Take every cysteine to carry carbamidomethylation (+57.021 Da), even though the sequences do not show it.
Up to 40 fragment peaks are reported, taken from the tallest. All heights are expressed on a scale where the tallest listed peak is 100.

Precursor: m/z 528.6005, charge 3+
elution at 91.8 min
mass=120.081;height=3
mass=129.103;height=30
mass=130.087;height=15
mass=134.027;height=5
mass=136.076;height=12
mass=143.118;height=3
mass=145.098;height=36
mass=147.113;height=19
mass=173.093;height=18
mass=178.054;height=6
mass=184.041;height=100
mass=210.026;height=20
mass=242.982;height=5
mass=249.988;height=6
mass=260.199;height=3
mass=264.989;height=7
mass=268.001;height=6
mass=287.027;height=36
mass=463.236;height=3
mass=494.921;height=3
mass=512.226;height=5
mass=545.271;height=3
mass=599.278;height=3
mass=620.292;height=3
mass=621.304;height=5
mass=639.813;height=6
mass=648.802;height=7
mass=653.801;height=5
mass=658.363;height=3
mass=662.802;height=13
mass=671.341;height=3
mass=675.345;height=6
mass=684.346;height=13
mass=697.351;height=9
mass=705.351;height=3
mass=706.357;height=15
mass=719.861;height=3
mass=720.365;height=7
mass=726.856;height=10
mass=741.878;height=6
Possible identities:
- TAAVSELTPDLSTIK and a calcium ion in place of two protons (+37.947 Da), position not fixed by the fragments: tentative
Measured neutral mass: 1582.780 Da
Labelled peaks: 145.098 [a2], 129.103 [y1-H2O], 147.113 [y1], 173.093 [b2], 706.357 [y13++], 130.087 [y1-NH3], 697.351 [y13-H2O++], 741.878 [y14++], 621.304 [y11++], 260.199 [y2], 494.921 [y14+++]

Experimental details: Peptides were generated by digestion with trypsin. The instrument used was Q Exactive.